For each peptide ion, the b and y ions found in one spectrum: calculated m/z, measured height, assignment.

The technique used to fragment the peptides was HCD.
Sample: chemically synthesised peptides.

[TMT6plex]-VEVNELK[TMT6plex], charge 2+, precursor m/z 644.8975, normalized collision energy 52
Mz 329.239 Int 72.0 = b1
Mz 376.276 Int 31.0 = y1
Mz 458.281 Int 100.0 = b2
Mz 489.360 Int 13.0 = y2
Mz 557.350 Int 16.0 = b3
Mz 618.402 Int 3.0 = y3
Mz 671.393 Int 18.0 = b4
Mz 732.445 Int 3.0 = y4
Mz 800.435 Int 4.0 = b5
Mz 831.514 Int 1.0 = y5

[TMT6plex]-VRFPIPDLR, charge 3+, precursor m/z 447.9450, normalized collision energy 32
Mz 175.119 Int 8.0 = y1
Mz 243.174 Int 8.0 = b2^2
Mz 250.645 Int 1.0 = y4^2
Mz 288.203 Int 78.0 = y2
Mz 316.708 Int 2.0 = b3^2
Mz 329.239 Int 1.0 = b1
Mz 365.234 Int 3.0 = b4^2
Mz 421.776 Int 8.0 = b5^2
Mz 470.303 Int 3.0 = b6^2
Mz 485.340 Int 1.0 = b2
Mz 500.283 Int 13.0 = y4
Mz 527.816 Int 100.0 = b7^2
Mz 584.358 Int 2.0 = b8^2
Mz 710.420 Int 6.0 = y6
Mz 842.545 Int 3.0 = b5
Mz 857.488 Int 2.0 = y7

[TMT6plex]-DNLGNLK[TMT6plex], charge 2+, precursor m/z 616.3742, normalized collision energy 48
Mz 345.197 Int 100.0 = b1
Mz 376.276 Int 33.0 = y1
Mz 459.240 Int 34.0 = b2
Mz 489.360 Int 14.0 = y2
Mz 572.324 Int 8.0 = b3
Mz 603.403 Int 6.0 = y3
Mz 629.346 Int 12.0 = b4
Mz 660.424 Int 12.0 = y4
Mz 743.389 Int 15.0 = b5
Mz 773.508 Int 4.0 = y5
Mz 856.473 Int 3.0 = b6
Mz 887.551 Int 7.0 = y6

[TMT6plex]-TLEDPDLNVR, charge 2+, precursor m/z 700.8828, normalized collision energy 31
Mz 175.119 Int 8.0 = y1
Mz 274.187 Int 1.0 = y2
Mz 331.218 Int 7.0 = b1
Mz 388.230 Int 1.0 = y3
Mz 444.302 Int 4.0 = b2
Mz 501.314 Int 44.0 = y4
Mz 573.345 Int 8.0 = b3
Mz 688.371 Int 100.0 = b4
Mz 713.394 Int 100.0 = y6
Mz 828.421 Int 5.0 = y7
Mz 900.451 Int 29.0 = b6
Mz 957.464 Int 3.0 = y8
Mz 1013.535 Int 3.0 = b7
Mz 1070.548 Int 4.0 = y9
Mz 1127.578 Int 5.0 = b8
Mz 1226.647 Int 3.0 = b9

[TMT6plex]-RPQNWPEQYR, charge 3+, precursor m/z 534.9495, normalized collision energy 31
Mz 175.119 Int 42.0 = y1
Mz 193.639 Int 5.0 = b1^2
Mz 306.195 Int 4.0 = b3^2
Mz 338.182 Int 3.0 = y2
Mz 346.672 Int 14.0 = y5^2
Mz 363.216 Int 19.0 = b4^2
Mz 386.271 Int 6.0 = b1
Mz 439.711 Int 5.0 = y6^2
Mz 456.256 Int 30.0 = b5^2
Mz 466.241 Int 18.0 = y3
Mz 483.324 Int 3.0 = b2
Mz 504.782 Int 4.0 = b6^2
Mz 569.304 Int 60.0 = b7^2
Mz 595.283 Int 10.0 = y4
Mz 633.333 Int 67.0 = b8^2
Mz 692.336 Int 100.0 = y5
Mz 714.865 Int 25.0 = b9^2
Mz 878.416 Int 16.0 = y6
Mz 911.505 Int 7.0 = b5
Mz 992.458 Int 6.0 = y7
Mz 1217.570 Int 4.0 = y9
Mz 1265.659 Int 3.0 = b8

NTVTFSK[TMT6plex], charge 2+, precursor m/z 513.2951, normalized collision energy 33
Mz 216.098 Int 30.0 = b2
Mz 315.166 Int 14.0 = b3
Mz 376.276 Int 57.0 = y1
Mz 463.308 Int 56.0 = y2
Mz 610.376 Int 54.0 = y3
Mz 650.314 Int 6.0 = b6
Mz 711.424 Int 100.0 = y4
Mz 810.492 Int 23.0 = y5